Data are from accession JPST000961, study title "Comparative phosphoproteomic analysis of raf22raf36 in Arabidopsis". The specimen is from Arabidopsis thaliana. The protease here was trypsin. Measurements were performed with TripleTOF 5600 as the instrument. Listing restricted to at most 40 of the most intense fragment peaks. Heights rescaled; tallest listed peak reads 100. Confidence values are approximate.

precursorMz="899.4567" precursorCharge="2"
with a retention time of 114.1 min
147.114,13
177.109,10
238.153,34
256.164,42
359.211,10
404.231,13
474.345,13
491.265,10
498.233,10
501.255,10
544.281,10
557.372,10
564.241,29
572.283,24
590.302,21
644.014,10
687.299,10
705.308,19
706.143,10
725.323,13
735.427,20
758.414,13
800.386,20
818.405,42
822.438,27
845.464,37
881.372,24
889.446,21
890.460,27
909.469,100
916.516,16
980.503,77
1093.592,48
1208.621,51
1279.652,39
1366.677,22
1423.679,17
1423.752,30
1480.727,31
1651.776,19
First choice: GFLGGSADLASSNM[Oxidation]TLLK
Match confidence: 99%
Lower-ranked matches: none
Formula: C77H128N20O27S | Calculated mass: 1796.8979 Da | Backbone bonds with an ion: 9 of 17 | Cleavage: one end was not made by the enzyme
Fragment matches: 147.114 (y1+), 501.255 (b6-H2O+), 572.283 (b7-H2O+), 590.302 (b7+), 687.299 (b8-H2O+), 705.308 (b8+), 800.386 (b9-H2O+), 818.405 (b9+), 822.438 (y7+), 889.446 (b10+), 890.460 (parent-H2O++), 909.469 (y8+), 980.503 (y9+), 1093.592 (y10+), 1208.621 (y11+), 1279.652 (y12+), 1366.677 (y13+), 1480.727 (y15+), 1651.776 (b17+)